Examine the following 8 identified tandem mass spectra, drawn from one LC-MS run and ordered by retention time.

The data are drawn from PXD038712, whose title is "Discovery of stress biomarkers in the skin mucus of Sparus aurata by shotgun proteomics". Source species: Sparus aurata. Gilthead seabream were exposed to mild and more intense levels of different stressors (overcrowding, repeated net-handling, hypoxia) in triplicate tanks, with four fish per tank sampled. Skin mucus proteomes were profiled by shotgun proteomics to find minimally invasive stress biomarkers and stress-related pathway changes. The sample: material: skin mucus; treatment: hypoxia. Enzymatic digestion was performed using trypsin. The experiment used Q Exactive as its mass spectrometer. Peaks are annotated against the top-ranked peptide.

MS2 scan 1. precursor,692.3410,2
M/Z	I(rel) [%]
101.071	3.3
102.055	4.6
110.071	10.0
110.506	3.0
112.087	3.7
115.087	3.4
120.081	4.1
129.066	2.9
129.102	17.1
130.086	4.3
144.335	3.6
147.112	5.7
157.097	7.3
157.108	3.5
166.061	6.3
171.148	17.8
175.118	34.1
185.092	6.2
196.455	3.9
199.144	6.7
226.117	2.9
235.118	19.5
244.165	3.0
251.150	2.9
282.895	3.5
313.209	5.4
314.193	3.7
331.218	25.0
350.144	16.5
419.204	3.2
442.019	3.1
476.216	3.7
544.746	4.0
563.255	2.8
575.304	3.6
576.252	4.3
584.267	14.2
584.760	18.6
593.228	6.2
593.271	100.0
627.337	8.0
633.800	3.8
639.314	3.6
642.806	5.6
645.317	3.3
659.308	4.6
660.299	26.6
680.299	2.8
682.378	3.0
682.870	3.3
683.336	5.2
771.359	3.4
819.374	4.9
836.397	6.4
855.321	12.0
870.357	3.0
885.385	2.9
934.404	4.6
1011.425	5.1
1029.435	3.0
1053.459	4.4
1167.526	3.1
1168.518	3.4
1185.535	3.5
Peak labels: 593.271 y9++; 175.118 y1+; 331.218 y2+; 235.118 internal PH; 584.760 y9-NH3++; 171.148 a2+; 350.144 internal PHD; 584.267 y9-H2O++; 110.071 imm H; 199.144 b2+; 836.397 y6+; 593.228 internal PHDQD; 642.806 y10++; 313.209 y2-H2O+; 683.336 p-H2O++; 819.374 y6-NH3+; 659.308 b6-NH3+; 934.404 y7-NH3+; 1053.459 b9+; 120.081 imm F; 544.746 y8++; 633.800 y10-H2O++; 112.087 imm R-NH3; 476.216 y7++; 314.193 y2-NH3+; 575.304 y4-H2O+; 1185.535 y9+; 157.108 y1-H2O+; 1168.518 y9-NH3+; 101.071 imm Q; 419.204 internal FDR; 1167.526 y9-H2O+
Best match: VVPHDQDFDRR
P(correct): 0.99

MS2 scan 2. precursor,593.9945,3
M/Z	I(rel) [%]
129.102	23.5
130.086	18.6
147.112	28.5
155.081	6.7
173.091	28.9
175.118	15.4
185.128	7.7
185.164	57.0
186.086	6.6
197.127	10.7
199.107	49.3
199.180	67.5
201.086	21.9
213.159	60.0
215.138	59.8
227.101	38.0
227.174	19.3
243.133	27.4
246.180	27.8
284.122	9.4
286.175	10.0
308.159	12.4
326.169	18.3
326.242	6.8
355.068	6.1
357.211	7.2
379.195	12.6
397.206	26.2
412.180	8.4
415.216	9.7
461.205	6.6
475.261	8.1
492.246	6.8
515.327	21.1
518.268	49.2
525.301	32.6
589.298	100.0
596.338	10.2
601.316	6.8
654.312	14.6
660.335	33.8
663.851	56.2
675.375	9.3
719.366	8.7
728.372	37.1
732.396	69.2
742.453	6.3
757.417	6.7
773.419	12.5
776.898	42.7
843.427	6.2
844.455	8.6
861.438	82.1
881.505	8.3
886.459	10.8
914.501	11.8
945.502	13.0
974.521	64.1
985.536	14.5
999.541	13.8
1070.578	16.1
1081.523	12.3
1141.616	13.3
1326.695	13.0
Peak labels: 199.180 a2+; 663.851 y13++; 518.268 y15+++; 776.898 y15++; 728.372 y14++; 147.112 y1+; 246.180 y2+; 397.206 internal IPEG; 129.102 y1-H2O+; 227.174 b2+; 130.086 y1-NH3+; 1070.578 y9+; 999.541 y8+; 1141.616 y10+; 1326.695 y13+; 886.459 y7+; 284.122 internal PEG; 719.366 y14-H2O++; 412.180 internal PEGGA; 357.211 y3-H2O+; 601.316 y5+; 757.417 y6+; 186.086 internal GGA
Best match: LIPEGGAAALERPEEVK as its M+1 isotope
P(correct): 0.90

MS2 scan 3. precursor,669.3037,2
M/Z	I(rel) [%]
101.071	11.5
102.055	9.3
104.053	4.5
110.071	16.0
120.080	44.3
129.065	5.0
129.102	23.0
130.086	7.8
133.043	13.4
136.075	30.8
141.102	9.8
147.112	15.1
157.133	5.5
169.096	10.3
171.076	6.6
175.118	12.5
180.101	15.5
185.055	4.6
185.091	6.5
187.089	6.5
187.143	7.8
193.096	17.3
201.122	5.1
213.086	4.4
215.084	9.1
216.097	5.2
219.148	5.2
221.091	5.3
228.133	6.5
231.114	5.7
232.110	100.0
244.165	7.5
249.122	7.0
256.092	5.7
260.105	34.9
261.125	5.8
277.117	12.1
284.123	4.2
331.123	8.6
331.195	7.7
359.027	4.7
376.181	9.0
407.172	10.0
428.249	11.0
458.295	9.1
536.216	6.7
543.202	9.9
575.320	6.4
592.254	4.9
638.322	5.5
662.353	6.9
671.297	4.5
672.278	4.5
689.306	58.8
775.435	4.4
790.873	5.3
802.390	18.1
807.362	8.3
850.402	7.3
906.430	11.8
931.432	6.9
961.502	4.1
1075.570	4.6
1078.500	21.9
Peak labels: 232.110 a2+; 689.306 y6+; 120.080 imm F; 260.105 b2+; 129.102 y1-H2O+; 1078.500 y9+; 802.390 y7+; 147.112 y1+; 133.043 a1+; 277.117 internal FE; 407.172 b3+; 543.202 internal PSEND; 102.055 imm E; 376.181 y3+; 331.123 internal SEN; 130.086 y1-NH3+; 249.122 internal FE-CO; 931.432 y8+; 536.216 b4+; 185.091 internal PS; 592.254 y5+; 671.297 y6-H2O+; 672.278 y6-NH3+
Best match: C[+57.0215]VFELPSENDK
P(correct): 0.99

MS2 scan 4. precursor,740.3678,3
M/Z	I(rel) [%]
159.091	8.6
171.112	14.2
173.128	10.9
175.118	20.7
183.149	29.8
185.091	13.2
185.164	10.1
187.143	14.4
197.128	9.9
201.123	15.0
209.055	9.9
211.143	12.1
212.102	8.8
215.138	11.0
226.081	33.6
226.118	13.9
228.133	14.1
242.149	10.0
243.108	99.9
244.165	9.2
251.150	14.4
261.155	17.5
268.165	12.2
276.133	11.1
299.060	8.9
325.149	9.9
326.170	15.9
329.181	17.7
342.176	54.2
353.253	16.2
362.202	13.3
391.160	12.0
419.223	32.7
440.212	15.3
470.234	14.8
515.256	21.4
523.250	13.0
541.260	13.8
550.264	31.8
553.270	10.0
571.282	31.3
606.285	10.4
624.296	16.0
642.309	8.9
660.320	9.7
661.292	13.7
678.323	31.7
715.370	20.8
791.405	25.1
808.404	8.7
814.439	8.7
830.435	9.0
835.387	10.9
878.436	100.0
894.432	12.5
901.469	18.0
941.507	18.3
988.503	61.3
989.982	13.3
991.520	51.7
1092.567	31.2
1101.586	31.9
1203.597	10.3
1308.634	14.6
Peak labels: 878.436 y8+; 243.108 b2+; 342.176 b3+; 991.520 y9+; 226.081 b2-NH3+; 419.223 y4+; 550.264 y5+; 678.323 y6+; 571.282 b5+; 1092.567 y10+; 791.405 y7+; 329.181 internal VQT; 261.155 y2+; 201.123 internal IS; 470.234 b4+; 187.143 internal TI-CO; 228.133 internal QV; 661.292 y6-NH3+; 362.202 y3+; 894.432 b8-H2O+; 215.138 internal TI; 173.128 internal IS-CO; 553.270 b5-H2O+; 242.149 internal LQ; 325.149 b3-NH3+; 197.128 internal TI-H2O
Best match: NQVQTP[+15.9949]LDNTTISLQMGTNK
P(correct): 0.99

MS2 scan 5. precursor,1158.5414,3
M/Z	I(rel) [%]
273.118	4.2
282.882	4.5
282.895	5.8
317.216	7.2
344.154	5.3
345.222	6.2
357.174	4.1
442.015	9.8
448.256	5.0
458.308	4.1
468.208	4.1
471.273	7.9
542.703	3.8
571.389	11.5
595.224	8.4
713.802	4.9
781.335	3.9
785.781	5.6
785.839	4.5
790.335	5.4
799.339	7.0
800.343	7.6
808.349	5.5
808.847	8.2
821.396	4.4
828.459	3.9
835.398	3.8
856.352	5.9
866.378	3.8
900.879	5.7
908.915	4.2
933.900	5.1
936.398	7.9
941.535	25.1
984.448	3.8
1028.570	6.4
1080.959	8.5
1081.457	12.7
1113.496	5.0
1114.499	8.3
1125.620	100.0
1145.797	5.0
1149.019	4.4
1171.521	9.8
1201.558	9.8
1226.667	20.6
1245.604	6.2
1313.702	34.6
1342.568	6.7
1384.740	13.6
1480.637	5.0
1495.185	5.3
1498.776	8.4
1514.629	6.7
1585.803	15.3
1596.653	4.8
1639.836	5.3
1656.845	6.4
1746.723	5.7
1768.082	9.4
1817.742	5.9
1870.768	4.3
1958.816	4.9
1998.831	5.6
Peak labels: 1125.620 y11+; 1313.702 y13+; 941.535 y9+; 1226.667 y12+; 1585.803 y16+; 1384.740 y14+; 1081.457 b12-H2O+; 571.389 y5+; 1080.959 b23++; 1498.776 y15+; 808.847 b17++ isotope; 471.273 y9++; 936.398 b20-NH3++; 799.339 b17-H2O++; 1342.568 b14+; 1514.629 b16+; 1656.845 y17+; 1028.570 y10+; 345.222 y3+; 1817.742 b19+; 1746.723 b18+; 900.879 b19-NH3++; 808.349 b17++; 344.154 internal AASN; 1639.836 y17-NH3+; 1958.816 b21-NH3+; 713.802 b15-NH3++; 1870.768 b20-H2O+; 273.118 internal ASN; 468.208 b5-H2O+; 458.308 y4+; 357.174 internal ELN
Best match: EGGELNGGGDRGQDTATMAASNASTPSPSADLLGIR
P(correct): 0.90

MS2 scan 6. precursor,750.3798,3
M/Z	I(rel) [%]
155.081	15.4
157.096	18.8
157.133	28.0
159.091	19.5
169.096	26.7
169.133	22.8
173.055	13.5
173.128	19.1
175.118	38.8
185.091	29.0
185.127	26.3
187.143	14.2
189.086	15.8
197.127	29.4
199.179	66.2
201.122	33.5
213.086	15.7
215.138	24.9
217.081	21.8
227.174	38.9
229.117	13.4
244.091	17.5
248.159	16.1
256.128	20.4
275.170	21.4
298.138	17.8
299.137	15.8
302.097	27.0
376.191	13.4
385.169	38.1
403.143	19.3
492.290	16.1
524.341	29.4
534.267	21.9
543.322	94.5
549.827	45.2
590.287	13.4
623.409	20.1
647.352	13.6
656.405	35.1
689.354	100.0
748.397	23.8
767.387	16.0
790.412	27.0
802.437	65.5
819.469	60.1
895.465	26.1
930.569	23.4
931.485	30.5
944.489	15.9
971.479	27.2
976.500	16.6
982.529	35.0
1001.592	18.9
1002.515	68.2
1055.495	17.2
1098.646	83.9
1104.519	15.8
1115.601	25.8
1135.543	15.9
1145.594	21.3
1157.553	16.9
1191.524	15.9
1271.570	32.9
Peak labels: 543.322 y5+; 802.437 y7-NH3+; 819.469 y7+; 175.118 y1+; 656.405 y6+; 982.529 y8+; 790.412 b8+; 1145.594 y9+; 492.290 b5+; 944.489 b10+; 1104.519 b11+
Best match: AGLIHPSNPGC[+57.0215]YYYLPATVR
P(correct): 0.90
Looks chimeric with: DGETPASAIIQGITK [z=2] - 173.055 b2+; 248.159 y2+; 302.097 b3+; 403.143 b4+; 1001.592 y10+; 1098.646 y11+

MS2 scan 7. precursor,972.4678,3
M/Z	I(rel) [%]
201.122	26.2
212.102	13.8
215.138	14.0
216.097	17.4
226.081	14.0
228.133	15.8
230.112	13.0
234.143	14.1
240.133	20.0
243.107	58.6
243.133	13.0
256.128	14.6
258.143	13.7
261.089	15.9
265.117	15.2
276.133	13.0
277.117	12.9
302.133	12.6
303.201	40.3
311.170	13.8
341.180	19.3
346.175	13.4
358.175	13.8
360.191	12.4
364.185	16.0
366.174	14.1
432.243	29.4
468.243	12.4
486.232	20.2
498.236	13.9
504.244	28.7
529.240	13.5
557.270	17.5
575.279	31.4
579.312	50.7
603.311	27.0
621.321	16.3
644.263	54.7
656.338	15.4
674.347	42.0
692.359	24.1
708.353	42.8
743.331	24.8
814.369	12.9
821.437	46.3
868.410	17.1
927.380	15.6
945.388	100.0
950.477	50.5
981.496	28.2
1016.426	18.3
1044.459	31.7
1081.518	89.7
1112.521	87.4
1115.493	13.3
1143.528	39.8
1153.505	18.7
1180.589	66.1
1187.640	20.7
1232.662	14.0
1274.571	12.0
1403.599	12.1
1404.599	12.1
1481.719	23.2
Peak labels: 1081.518 y9+; 1112.521 y20++; 1180.589 y10+; 644.263 internal PPGNYD; 579.312 y5+; 950.477 y8+; 821.437 y7+; 708.353 y6+; 674.347 b7-H2O+; 303.201 y3+; 432.243 y4+; 504.244 b5-H2O+; 603.311 b6-H2O+; 201.122 internal TV; 692.359 b7+; 1481.719 y13+; 240.133 b3-H2O+; 341.180 b4-H2O+; 621.321 b6+; 364.185 internal VTY; 261.089 internal ME; 265.117 internal TY; 366.174 internal PPGN; 215.138 internal EL-CO; 258.143 b3+; 529.240 internal PPGNY; 346.175 internal VTY-H2O; 243.133 internal EL; 277.117 internal EF; 302.133 internal DVS
Best match: GTVTYVAPPGNYDVSDVVMELEFEGVK
P(correct): 0.90

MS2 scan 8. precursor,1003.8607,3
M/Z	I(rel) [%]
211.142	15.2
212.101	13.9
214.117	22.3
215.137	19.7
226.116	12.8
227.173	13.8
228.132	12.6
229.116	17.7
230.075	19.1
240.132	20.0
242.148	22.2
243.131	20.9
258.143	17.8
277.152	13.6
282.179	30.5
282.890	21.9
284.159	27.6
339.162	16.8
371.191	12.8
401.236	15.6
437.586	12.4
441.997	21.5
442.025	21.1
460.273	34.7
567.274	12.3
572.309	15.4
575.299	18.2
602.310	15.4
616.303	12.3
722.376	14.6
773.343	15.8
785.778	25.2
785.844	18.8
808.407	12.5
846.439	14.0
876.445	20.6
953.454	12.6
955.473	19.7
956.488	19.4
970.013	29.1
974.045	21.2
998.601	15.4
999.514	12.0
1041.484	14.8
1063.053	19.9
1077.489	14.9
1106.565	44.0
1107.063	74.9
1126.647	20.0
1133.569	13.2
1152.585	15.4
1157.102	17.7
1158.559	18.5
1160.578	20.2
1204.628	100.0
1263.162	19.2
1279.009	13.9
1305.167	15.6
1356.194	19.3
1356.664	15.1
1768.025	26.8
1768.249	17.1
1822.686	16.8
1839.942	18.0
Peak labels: 1204.628 y22++; 1107.063 y20++ isotope; 1106.565 y20++; 460.273 y4+; 282.179 b3-H2O+; 970.013 y18++; 284.159 internal PVS; 1063.053 y19++; 575.299 y5+; 1839.942 y17+; 258.143 y2-H2O+; 1305.167 y24++; 401.236 b4+; 602.310 b6+; 228.132 internal GLG
Best match: VSLTSNPVSWVNNFGHEGLGLLLDALEK
P(correct): 0.90